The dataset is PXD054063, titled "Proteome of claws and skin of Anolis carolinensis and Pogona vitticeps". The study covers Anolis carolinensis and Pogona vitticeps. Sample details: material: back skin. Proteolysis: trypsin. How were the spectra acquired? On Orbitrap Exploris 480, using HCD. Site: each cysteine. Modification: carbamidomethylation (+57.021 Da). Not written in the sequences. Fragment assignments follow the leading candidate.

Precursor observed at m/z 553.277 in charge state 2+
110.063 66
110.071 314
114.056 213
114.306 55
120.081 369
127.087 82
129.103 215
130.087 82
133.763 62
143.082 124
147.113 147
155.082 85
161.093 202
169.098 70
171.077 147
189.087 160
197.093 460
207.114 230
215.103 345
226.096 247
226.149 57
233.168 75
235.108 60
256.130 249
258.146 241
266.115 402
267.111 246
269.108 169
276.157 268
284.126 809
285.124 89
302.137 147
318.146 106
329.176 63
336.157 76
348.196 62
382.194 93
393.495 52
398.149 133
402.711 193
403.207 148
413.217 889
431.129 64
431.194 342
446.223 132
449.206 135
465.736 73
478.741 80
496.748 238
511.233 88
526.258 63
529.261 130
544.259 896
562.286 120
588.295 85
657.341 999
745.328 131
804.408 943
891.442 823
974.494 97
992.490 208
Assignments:
- Imm-H, 110.071
- b1, 114.056
- Imm-F, 120.081
- y1-H2O, 129.103
- y1-NH3, 130.087
- y1, 147.113
- int TS-CO, 161.093
- int TS-H2O, 171.077
- int TS, 189.087
- b2-H2O, 197.093
- int SF-CO, 207.114
- b2, 215.103
- int SF, 235.108
- y2-H2O, 258.146
- int HE, 267.111
- int MH, 269.108
- y2, 276.157
- b3-H2O, 284.126
- b3, 302.137
- int TSF-H2O, 318.146
- y5^2, 329.176
- int TSF, 336.157
- int SFL, 348.196
- int LMH, 382.194
- int MHE, 398.149
- y6^2, 402.711
- y3, 413.217
- b4-H2O, 431.194
- y7^2, 446.223
- b4, 449.206
- y8^2, 496.748
- int LMHE, 511.233
- int FLMH, 529.261
- y4, 544.259
- b5, 562.286
- y5, 657.341
- y6, 804.408
- y7, 891.442
- y8-H2O, 974.494
- y8, 992.490
Best candidate: (+42.01)-ATSFLMHEK (confidence 90%)
Intensity explained: 83% | Cleavages seen: 8 of 8 | Neutral mass: 1104.539 Da | Stretches of unproven order: none